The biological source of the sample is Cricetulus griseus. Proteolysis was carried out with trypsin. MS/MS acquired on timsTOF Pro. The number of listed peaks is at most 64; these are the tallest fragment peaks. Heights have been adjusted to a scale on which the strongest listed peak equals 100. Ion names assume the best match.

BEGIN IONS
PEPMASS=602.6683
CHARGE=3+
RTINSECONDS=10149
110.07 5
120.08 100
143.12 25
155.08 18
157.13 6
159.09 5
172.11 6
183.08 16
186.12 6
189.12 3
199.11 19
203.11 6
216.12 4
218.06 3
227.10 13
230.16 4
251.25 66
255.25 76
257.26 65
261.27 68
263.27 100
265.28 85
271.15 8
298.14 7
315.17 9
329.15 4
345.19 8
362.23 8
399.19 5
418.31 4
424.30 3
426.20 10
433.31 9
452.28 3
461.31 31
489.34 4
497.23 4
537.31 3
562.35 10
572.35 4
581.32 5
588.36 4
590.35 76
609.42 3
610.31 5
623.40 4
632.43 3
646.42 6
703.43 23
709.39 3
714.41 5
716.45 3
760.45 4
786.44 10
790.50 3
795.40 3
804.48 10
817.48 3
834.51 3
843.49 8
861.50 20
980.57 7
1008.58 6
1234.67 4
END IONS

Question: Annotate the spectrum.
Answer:
189.12  y2 +GL
572.35  y6
362.23  b1 +[TMTpro]-G
461.31  b2 +V
590.35  b3 +E
703.43  b4 +I
804.48  b5 +T
861.50  b6 +G
1008.58  b7 +F
1234.67  b9 +PE
843.49  b6-18
433.31  a2
562.35  a3
298.14  internal PEA
329.15  internal EAQ
426.20  internal PEAQ
120.08  imm F

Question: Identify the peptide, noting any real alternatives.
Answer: [TMTpro]-GVEITGFPEAQALGL (firm, 99%)

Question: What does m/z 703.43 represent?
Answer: m/z 703.43 is due to b4, that is, the first 4 residues (GVEI), charge 1+.